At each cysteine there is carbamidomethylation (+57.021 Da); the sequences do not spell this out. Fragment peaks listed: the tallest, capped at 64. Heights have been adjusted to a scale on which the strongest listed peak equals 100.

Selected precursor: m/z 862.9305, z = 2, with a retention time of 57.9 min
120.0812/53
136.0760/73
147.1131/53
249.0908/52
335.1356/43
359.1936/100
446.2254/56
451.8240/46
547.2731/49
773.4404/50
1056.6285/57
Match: M[Oxidation]TM[Oxidation]DSAGLLLLTSPDK
Confidence: 0.90
PTMs: oxidation on M1 and oxidation on M3
Elemental formula: C72H125N17O27S2
Theoretical neutral mass: 1723.8372 Da
Precursor mass error: +5.3 ppm
Share of listed intensity explained: 66%
Bonds covered: 7 of 15
From protein: Inter-alpha-trypsin inhibitor heavy chain 4 (ITIH4, A0A3Q2H3F6)
Position in protein: 881-896
Species: Equus caballus
Observed mass: 1723.846 Da
Assigned peaks:
y1 147.1131
y3 359.1936
y4 446.2254
y5 547.2731
y7 773.4404
y10 1056.6285
b2 249.0908

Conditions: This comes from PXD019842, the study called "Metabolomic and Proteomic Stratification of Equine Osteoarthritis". The analysed material came from Equus caballus. Conditions of this sample: material: synovial fluid; extract: ProteoMiner depleted. Digestion: trypsin. For these measurements the instrument was Q Exactive.